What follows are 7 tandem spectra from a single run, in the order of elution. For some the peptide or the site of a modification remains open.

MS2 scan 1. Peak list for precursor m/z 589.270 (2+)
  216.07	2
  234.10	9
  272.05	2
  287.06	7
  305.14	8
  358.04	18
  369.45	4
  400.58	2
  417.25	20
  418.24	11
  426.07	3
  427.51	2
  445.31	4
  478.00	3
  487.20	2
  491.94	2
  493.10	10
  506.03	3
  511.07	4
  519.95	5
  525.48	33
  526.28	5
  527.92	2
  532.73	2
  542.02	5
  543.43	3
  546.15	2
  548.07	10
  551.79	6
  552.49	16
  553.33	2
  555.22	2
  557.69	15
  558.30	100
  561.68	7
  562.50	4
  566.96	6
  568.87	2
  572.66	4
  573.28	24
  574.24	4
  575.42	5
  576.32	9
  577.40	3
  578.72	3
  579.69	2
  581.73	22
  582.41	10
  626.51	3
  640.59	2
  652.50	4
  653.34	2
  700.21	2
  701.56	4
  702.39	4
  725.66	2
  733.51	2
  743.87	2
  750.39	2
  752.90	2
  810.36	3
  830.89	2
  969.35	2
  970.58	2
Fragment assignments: 525.48 = y5; 287.06 = b3 +ASQ; 358.04 = b4 +A; 750.39 = b7 +S(ph)QP; 555.22 = b6-H3PO4; 652.50 = b7-H3PO4
Peptide matches:
1. ASQAS(ph)QPPGVR | low, 50%

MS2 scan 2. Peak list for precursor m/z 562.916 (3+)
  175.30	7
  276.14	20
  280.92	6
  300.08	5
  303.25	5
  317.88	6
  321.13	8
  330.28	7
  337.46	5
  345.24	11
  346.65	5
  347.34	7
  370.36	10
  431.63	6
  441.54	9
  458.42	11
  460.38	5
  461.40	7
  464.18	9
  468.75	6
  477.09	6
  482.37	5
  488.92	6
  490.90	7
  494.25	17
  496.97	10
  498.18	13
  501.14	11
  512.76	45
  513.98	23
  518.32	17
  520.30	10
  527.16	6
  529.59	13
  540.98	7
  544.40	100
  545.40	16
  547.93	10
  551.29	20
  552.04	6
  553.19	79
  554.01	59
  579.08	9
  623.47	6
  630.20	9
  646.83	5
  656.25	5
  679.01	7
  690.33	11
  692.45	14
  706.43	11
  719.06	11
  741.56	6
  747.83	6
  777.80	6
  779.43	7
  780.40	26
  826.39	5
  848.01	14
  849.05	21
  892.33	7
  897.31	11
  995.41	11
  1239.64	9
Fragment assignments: no assignments
Peptide matches: unassigned

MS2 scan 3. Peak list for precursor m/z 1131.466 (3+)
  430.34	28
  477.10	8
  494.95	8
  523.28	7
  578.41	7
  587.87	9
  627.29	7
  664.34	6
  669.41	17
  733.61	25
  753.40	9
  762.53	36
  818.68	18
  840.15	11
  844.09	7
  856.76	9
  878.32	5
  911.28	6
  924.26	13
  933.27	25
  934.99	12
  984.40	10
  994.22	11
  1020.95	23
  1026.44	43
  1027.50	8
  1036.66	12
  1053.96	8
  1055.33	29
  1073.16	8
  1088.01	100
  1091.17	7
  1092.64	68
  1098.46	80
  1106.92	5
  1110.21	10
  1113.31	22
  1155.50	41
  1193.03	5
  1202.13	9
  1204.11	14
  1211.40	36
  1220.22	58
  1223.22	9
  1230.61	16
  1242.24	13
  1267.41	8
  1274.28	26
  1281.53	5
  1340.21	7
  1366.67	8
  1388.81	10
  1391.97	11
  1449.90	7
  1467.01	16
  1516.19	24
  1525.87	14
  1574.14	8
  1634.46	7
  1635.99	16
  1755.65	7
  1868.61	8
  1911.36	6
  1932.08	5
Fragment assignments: 430.34 = y7++; 494.95 = y8++ +E; 523.28 = y9++ +G; 587.87 = y10++ +E; 669.41 = y11++ +Y; 762.53 = y13++ +GE; 933.27 = y16++ +NDL; 1026.44 = y18++ +GE; 1091.17 = y19++ +E; 1155.50 = y20++ +E; 1220.22 = y21++ +E; 1110.21 = b20++; 1467.01 = b26++; 627.29 = a6; 1211.40 = y21-H2O++ or y21-NH3++; 1267.41 = b23++ or y22-H2O++
Peptide matches:
1. M(ox)SYLGSGELEEEGENDLGEYEGERNEVGER | fairly high, 90%
Chemical formula: C138H210N38O60S; Backbone bonds with an ion: 12 of 29; Source protein: Radial spoke head 1 homolog (Rsph1, Q3YEA2); Species: Mus musculus; Order not fixed by the main ion series: M1-L9, G13-E14, N15-L17, G18-E19, R24-E26, V27-R30

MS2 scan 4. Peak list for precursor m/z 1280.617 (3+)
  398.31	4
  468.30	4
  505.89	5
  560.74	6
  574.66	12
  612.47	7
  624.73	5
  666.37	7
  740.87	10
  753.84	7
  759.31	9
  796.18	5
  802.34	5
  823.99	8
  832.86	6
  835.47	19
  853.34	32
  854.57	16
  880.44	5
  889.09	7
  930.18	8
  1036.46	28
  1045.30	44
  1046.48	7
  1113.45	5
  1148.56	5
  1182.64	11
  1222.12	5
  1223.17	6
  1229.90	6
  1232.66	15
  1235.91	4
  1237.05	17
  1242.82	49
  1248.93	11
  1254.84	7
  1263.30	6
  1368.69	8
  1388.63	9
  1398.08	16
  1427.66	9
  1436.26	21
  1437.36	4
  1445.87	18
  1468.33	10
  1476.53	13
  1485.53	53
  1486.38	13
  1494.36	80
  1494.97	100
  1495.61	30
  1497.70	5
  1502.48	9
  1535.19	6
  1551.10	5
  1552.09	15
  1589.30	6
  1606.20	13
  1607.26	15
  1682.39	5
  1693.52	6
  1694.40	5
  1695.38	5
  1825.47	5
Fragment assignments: 835.47 = y6; 574.66 = y10++; 759.31 = y13++ +STT(ph); 889.09 = y15++ +LF; 1045.30 = y19++; 1229.90 = y22++ +S(ph)TT; 1368.69 = y24++ +DY; 1445.87 = y26++ +PG; 1494.36 = y27++ +P; 612.47 = b7; 853.34 = b9 +QL; 666.37 = y12-H3PO4++; 1113.45 = b23-H3PO4++; 1036.46 = y19-NH3++ or y19-H2O++; 1485.53 = y27-H2O++ or y27-NH3++; 1606.20 = y29-NH3++ or y29-H2O++
Peptide matches:
1. VALGDGVQLPPGDYS(ph)TTPGGTLFSTT(ph)PGGTRIIYDR | very low, 20%
2. VALGDGVQLPPGDYS(ph)TTPGGTLFST(ph)TPGGTRIIYDR | very low, 20%
3. VALGDGVQLPPGDYS(ph)TTPGGTLFS(ph)TTPGGTRIIYDR | very low, 15%
4. VALGDGVQLPPGDYST(ph)TPGGTLFSTT(ph)PGGTRIIYDR | very low, 5%
Too few site-determining ions to place the modification firmly.

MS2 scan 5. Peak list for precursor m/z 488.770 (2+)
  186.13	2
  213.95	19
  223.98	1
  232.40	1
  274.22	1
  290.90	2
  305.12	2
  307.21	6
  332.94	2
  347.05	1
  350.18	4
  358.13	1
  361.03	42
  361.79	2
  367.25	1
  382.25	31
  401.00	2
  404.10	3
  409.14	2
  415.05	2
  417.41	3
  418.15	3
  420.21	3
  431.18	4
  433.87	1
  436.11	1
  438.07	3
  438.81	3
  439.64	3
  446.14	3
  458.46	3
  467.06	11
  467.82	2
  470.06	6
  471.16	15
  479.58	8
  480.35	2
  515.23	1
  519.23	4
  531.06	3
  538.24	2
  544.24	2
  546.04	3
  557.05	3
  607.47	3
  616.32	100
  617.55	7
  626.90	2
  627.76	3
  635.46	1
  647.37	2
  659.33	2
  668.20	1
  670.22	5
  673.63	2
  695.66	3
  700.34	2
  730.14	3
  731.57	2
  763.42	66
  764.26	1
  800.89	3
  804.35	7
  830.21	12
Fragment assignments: no assignments
Peptide matches: unidentified

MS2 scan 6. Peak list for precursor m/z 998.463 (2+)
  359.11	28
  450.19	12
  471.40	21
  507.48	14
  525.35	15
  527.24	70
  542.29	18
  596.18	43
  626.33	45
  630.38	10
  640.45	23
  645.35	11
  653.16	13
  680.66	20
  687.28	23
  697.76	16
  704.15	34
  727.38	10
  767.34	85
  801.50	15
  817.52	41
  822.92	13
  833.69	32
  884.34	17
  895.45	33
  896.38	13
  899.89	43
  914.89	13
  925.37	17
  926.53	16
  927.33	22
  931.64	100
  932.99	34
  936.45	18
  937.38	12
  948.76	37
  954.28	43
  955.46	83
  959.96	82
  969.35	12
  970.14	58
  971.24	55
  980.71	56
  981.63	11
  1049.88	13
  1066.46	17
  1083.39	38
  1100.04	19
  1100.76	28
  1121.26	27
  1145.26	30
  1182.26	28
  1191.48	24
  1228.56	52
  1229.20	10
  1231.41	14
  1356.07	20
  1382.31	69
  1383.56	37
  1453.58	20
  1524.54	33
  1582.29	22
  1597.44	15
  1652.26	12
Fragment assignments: no assignments
Peptide matches: no peptide assigned

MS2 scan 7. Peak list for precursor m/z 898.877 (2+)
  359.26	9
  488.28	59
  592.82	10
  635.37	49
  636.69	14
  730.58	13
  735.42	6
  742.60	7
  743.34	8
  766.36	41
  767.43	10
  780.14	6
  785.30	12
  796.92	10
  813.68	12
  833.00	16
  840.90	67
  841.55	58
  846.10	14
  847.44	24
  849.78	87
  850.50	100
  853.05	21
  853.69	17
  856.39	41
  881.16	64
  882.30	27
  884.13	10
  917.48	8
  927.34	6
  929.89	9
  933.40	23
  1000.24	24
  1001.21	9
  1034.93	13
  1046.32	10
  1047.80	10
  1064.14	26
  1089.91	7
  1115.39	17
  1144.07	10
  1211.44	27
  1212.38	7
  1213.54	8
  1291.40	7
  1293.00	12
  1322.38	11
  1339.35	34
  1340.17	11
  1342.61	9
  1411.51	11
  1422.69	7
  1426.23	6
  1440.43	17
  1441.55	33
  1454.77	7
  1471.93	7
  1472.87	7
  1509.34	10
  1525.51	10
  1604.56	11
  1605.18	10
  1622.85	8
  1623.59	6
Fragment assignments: no assignments
Peptide matches: none found

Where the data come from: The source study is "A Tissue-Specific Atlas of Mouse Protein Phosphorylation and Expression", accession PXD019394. The sample under study is from Mus musculus. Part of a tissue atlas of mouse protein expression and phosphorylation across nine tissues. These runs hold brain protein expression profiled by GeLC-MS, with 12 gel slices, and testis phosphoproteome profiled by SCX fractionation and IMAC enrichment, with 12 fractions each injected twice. Sample details: run type: fraction series; material: testis; extract: phosphopeptides, SCX-IMAC enrichment; fraction: 3. Proteins were subjected to digestion with trypsin. Peptides were fragmented with CID and the spectra were recorded on LTQ Orbitrap. Fragments were measured at unit resolution, so match them within 0.5 m/z.